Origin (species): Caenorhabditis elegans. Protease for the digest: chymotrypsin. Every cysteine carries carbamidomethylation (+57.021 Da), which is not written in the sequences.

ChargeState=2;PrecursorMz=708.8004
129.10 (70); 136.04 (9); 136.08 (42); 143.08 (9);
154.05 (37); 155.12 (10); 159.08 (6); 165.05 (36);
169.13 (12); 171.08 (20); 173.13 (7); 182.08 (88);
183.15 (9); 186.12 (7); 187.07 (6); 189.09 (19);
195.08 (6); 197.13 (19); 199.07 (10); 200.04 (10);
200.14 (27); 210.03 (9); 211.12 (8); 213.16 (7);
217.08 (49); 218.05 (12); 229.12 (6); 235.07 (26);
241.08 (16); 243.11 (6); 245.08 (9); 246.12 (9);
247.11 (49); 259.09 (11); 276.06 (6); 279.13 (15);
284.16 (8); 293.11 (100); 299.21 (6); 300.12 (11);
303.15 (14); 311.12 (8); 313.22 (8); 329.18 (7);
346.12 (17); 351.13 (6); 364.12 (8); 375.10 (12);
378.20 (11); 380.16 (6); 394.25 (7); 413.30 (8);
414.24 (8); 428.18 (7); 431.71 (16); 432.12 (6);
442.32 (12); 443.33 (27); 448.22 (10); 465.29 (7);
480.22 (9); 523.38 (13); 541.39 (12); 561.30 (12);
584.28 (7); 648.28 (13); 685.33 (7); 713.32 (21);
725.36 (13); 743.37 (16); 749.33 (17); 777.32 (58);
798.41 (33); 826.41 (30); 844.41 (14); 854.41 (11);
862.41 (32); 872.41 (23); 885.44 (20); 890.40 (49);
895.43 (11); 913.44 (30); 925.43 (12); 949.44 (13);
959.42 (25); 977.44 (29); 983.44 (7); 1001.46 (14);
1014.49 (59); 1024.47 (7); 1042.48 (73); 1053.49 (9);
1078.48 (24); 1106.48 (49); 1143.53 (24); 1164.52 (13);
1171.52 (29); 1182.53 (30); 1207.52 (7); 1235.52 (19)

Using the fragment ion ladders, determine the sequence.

The precursor, m/z 708.8004 with charge state 2+, has neutral mass 1415.586 Da.

Beginning at water plus a proton (19.018), read the y ions from the C-terminus:
y1 182.08: +163.06 = Y
y2 311.12: +129.04 = E
y? 925.43: +614.31 = residues not identified by this step
y? 1053.49: +128.06 = Q
y? 1182.53: +129.04 = E
Difference between MH+ and the last y ion: 234.06 = possibly M(+15.99) + S

b series, read from the N-terminus, starting from a proton (1.007):
b2 235.07: +234.06 = possibly M(+15.99) + S
b3 364.12: +129.05 = E
b5 648.28: +284.16 = possibly Q + R
b6 777.32: +129.04 = E
b7 890.40: +113.08 = L/I
b8 977.44: +87.04 = S
b9 1106.48: +129.04 = E
b10 1235.52: +129.04 = E
The whole peptide (MH+ - H2O) lies 163.06 above the last b ion, matching Y

Between the cleavages of b 648.28 and y 925.43, by the precursor mass: 156.11 = R

So far the sequence reads [gap 234.06]EQRELSEEY, with masses in place of the unread parts. I and L are not distinguished.

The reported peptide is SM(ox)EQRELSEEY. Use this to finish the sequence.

234.06 Da is SM(ox), whose residues add up to 234.067.
Calculated mass 1415.587 Da; observed 1415.586 Da.

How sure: 0.99
Fragment annotation: [(293.11, "y2-H2O"), (182.08, "y1"), (1042.48, "b9-CH4SO"), (777.32, "b6"), (890.40, "b7"), (1106.48, "b9"), (136.08, "Y immonium"), (862.41, "a7"), (826.41, "b7-CH4SO"), (913.44, "b8-CH4SO"), (1182.53, "y9"), (1171.52, "b10-CH4SO"), (977.44, "b8"), (235.07, "b2"), (959.42, "b8-H2O"), (1078.48, "a9"), (713.32, "b6-CH4SO"), (171.08, "b2-CH4SO"), (1235.52, "b10"), (346.12, "int. SEE"), (749.33, "a6"), (949.44, "a8"), (648.28, "b5"), (1164.52, "y9-H2O"), (925.43, "y7"), (300.12, "b3-CH4SO"), (480.22, "b8-H2O++"), (1053.49, "y8"), (311.12, "y2"), (364.12, "b3"), (1207.52, "a10"), (584.28, "b5-CH4SO"), (428.18, "b4-CH4SO"), (380.16, "b6-H2O++")]